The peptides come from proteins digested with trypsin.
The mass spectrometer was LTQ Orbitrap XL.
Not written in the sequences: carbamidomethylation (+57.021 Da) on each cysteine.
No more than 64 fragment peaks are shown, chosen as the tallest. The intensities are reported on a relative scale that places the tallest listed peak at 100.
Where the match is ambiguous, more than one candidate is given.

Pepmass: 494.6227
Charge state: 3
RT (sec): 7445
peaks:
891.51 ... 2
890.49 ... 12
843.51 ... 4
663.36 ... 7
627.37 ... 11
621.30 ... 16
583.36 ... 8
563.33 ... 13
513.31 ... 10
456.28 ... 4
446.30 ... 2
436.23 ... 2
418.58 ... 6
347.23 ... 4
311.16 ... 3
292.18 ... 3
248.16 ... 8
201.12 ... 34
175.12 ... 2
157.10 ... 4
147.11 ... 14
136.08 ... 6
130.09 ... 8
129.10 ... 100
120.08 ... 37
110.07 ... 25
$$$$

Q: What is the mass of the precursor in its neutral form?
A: 1480.846 Da, calculated as (m/z − 1.00728) × 3.

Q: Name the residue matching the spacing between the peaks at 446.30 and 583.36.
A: They sit 137.06 apart, and that matches histidine (H) (residue mass 137.06).

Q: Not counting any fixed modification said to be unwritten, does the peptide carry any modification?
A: No, there is none to report.

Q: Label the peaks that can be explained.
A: 147.11 y(1); 248.16 y(2); 347.23 y(3); 446.30 y(4); 583.36 y(5); 292.18 y(5)^2; 843.51 y(7); 563.33 y(10)^2; 627.37 y(11)^2; 418.58 y(11)^3; 456.28 y(12)^3; 129.10 y(1)-H2O; 130.09 y(1)-NH3; 201.12 a(2); 110.07 imm. H; 120.08 imm. F

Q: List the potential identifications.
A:
  DLKGPQFLHVVTK - 99%